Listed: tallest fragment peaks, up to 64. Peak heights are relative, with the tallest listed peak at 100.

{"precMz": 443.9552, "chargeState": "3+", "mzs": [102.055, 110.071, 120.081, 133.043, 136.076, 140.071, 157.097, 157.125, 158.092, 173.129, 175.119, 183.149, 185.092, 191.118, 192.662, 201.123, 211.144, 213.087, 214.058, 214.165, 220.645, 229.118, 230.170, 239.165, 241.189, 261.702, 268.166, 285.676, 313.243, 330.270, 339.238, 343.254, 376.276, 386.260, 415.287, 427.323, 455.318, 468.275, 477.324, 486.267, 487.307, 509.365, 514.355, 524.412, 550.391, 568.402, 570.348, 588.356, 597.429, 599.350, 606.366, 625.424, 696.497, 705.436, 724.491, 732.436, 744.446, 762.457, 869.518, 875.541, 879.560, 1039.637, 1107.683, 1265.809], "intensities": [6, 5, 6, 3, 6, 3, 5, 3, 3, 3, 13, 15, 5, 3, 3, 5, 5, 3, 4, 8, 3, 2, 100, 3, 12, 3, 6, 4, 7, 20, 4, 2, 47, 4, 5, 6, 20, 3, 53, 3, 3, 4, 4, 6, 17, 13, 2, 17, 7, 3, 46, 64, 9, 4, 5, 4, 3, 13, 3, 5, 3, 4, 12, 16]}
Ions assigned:
- y1, 376.276
- y2, 477.324
- y2^2, 239.165
- y3, 606.366
- y4, 705.436
- y5, 762.457
- y6, 875.541
- b2, 455.318
- b3, 568.402
- b4, 625.424
- b5, 724.491
- y3-H2O, 588.356
- y5-H2O, 744.446
- b3-H2O, 550.391
- a1, 330.270
- a2, 427.323
- a4, 597.429
- a5, 696.497
- internal GV, 157.097
- internal PL-CO, 183.149
- internal VE-CO, 201.123
- internal PL, 211.144
- internal VE, 229.118
- internal PLG, 268.166
- immonium E, 102.055
- tag ion, 230.170
Peptide call: K(+229.16)PLGVETK(+229.16) (0.95)
Formula: C55[13C]8H110N12[15N]2O16 | Explained intensity: 73% | Cleavages seen: 6 of 7 | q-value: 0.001 | Protein: Sciellin (SCEL, O95171) | Species: Homo sapiens | Order not shown by the fragments: K1-P2

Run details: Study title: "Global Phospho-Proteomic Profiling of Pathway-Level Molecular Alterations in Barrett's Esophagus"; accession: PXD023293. Species: Homo sapiens. Recorded for this sample: material: esophageal biopsy; multiplexed: Barrett's esophagus, paired adjacent normal and non-Barrett's control biopsies. Digestion: trypsin. Acquisition was done on Q Exactive HF-X. Peaks come from MaxQuant's processed lists, in which most multiply charged fragments are given as 1+.